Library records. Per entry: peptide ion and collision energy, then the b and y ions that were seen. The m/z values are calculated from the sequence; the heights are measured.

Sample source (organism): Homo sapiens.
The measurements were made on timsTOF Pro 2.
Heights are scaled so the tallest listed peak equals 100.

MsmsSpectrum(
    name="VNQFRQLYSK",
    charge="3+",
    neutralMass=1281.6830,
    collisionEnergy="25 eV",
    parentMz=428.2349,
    peak_list=[(592.315, 100, "y(9)++"), (535.293, 60, "y(8)++"), (397.208, 53, "y(3)+"), (471.264, 46, "y(7)++"), (638.351, 39, "y(5)+"), (234.145, 38, "y(2)+"), (941.520, 36, "y(7)+"), (342.177, 32, "b(3)+"), (645.347, 17, "b(5)+"), (1069.579, 16, "y(8)+")]
)

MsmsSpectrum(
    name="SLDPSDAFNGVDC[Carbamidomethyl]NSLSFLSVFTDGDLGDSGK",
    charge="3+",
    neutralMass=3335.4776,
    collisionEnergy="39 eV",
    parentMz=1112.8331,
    peak_list=[(822.891, 100, "y(16)++"), (1111.490, 87, "y(11)+"), (605.783, 79, "y(12)++"), (291.166, 78, "y(3)+"), (649.299, 78, "y(13)++"), (463.215, 66, "y(5)+"), (576.299, 66, "y(6)+"), (705.841, 64, "y(14)++"), (833.368, 60, "b(8)+"), (1059.986, 58, "y(20)++"), (686.299, 56, "b(7)+"), (964.422, 55, "y(10)+"), (691.326, 53, "y(7)+"), (779.375, 50, "y(15)++"), (556.249, 49, "y(11)++"), (748.347, 49, "y(8)+"), (1103.500, 47, "b(11)+"), (1210.559, 47, "y(12)+"), (1410.675, 41, "y(14)+"), (406.193, 40, "y(4)+"), (500.235, 40, "b(5)+"), (947.411, 40, "b(9)+"), (1117.500, 39, "y(21)++"), (863.374, 37, "y(9)+"), (1252.566, 35, "y(24)++"), (1297.591, 35, "y(13)+"), (1644.775, 33, "y(16)+"), (615.262, 30, "b(6)+"), (1419.132, 30, "y(27)++"), (1218.527, 23, "b(12)+"), (1492.601, 12, "b(14)+")]
)

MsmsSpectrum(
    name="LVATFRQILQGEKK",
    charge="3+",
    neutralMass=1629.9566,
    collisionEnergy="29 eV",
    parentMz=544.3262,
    peak_list=[(759.444, 100, "y(13)++"), (408.740, 85, "b(7)++"), (674.391, 70, "y(11)++"), (213.160, 64, "b(2)+"), (709.909, 56, "y(12)++"), (404.250, 52, "y(3)+"), (275.208, 50, "y(2)+"), (702.414, 48, "y(6)+"), (550.333, 39, "y(9)++"), (589.330, 34, "y(5)+"), (816.473, 32, "b(7)+")]
)

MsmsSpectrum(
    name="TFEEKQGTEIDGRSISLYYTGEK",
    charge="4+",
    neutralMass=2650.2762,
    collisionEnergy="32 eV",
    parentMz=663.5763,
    peak_list=[(744.870, 100, "y(13)++"), (249.123, 92, "b(2)+"), (1073.045, 65, "y(19)++"), (1028.005, 61, "b(18)++"), (597.288, 60, "y(5)+"), (946.473, 57, "b(17)++"), (889.931, 57, "b(16)++"), (525.741, 54, "b(9)++"), (746.357, 53, "b(13)++"), (944.968, 52, "y(17)++"), (865.933, 48, "y(15)++"), (760.351, 47, "y(6)+"), (687.357, 46, "y(12)++"), (1050.474, 46, "b(9)+"), (801.412, 44, "y(14)++"), (1073.551, 42, "y(9)+"), (378.166, 41, "b(3)+"), (434.225, 39, "y(4)+"), (1008.997, 37, "y(18)++"), (960.467, 35, "y(8)+"), (1109.537, 35, "b(19)++"), (507.209, 35, "b(4)+"), (873.435, 33, "y(7)+"), (820.384, 33, "b(7)+"), (916.457, 30, "y(16)++"), (668.307, 25, "b(12)++"), (846.415, 21, "b(15)++"), (921.431, 21, "b(8)+")]
)

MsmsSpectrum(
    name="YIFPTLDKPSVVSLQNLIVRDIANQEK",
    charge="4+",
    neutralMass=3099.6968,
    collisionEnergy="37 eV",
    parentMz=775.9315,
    peak_list=[(424.223, 100, "b(3)+"), (536.791, 97, "y(9)++"), (649.875, 97, "y(11)++"), (518.257, 96, "y(4)+"), (706.896, 87, "y(12)++"), (702.378, 86, "y(6)+"), (870.984, 77, "y(15)++"), (277.155, 68, "b(2)+"), (827.468, 67, "y(14)++"), (970.052, 60, "y(17)++"), (1062.095, 58, "y(19)++"), (770.926, 54, "y(13)++"), (589.294, 40, "y(5)+"), (1290.721, 37, "y(23)++"), (1183.656, 35, "y(21)++"), (1072.575, 31, "y(9)+"), (1653.928, 19, "y(14)+"), (1412.782, 16, "y(12)+")]
)

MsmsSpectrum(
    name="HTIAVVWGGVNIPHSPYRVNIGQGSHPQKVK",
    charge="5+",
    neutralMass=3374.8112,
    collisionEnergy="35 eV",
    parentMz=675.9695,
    peak_list=[(533.294, 100, "y(10)++"), (1065.580, 86, "y(10)+"), (522.303, 77, "b(5)+"), (624.348, 63, "b(12)++"), (904.500, 61, "y(16)++"), (352.198, 60, "b(3)+"), (461.251, 56, "b(9)++"), (948.016, 54, "y(17)++"), (864.473, 52, "b(8)+"), (423.235, 51, "b(4)+"), (374.276, 48, "y(3)+"), (1065.072, 48, "y(19)++"), (1042.563, 48, "b(19)++"), (1016.545, 47, "y(18)++"), (599.388, 43, "y(5)+"), (1099.584, 41, "b(20)++"), (921.494, 39, "b(9)+"), (1134.605, 33, "b(11)+"), (621.372, 27, "b(6)+"), (736.446, 22, "y(6)+")]
)

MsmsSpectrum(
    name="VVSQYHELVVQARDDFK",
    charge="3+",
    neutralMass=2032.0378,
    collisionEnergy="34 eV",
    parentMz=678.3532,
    peak_list=[(870.439, 100, "b(15)++"), (294.181, 76, "y(2)+"), (917.958, 60, "y(15)++"), (728.881, 55, "y(12)++"), (874.442, 54, "y(14)++"), (478.745, 51, "b(8)++"), (409.208, 37, "y(3)+"), (879.432, 36, "y(7)+"), (524.235, 33, "y(4)+"), (1077.569, 32, "y(9)+"), (810.412, 32, "y(13)++"), (1055.552, 30, "b(9)+"), (967.492, 29, "y(16)++"), (539.288, 26, "y(9)++"), (680.336, 26, "y(5)+"), (751.373, 25, "y(6)+"), (577.298, 25, "b(5)+"), (978.500, 25, "y(8)+"), (843.400, 22, "b(7)+"), (1319.695, 22, "y(11)+"), (714.357, 20, "b(6)+"), (414.235, 18, "b(4)+"), (956.484, 18, "b(8)+"), (1190.653, 17, "y(10)+"), (1456.754, 13, "y(12)+")]
)

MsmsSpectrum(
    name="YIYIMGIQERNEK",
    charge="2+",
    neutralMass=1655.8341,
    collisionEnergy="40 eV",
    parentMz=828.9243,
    peak_list=[(277.155, 100, "b(2)+"), (916.485, 97, "y(7)+"), (1104.547, 79, "y(9)+"), (973.506, 76, "y(8)+"), (553.302, 75, "b(4)+"), (684.343, 62, "b(5)+"), (1111.549, 59, "b(9)+"), (1381.693, 58, "b(11)+"), (1217.631, 54, "y(10)+"), (440.218, 53, "b(3)+"), (546.299, 53, "y(4)+"), (675.342, 49, "y(5)+"), (390.198, 43, "y(3)+"), (803.401, 40, "y(6)+"), (1267.650, 30, "b(10)+"), (741.364, 24, "b(6)+"), (982.507, 18, "b(8)+"), (1380.694, 11, "y(11)+")]
)

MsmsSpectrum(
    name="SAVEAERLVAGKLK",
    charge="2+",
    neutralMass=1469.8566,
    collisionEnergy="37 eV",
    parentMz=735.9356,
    peak_list=[(1211.674, 100, "b(12)+"), (587.267, 70, "b(6)+"), (856.452, 66, "b(8)+"), (1013.647, 61, "y(9)+"), (1083.579, 40, "b(11)+"), (1213.726, 36, "y(11)+"), (1026.558, 9, "b(10)+")]
)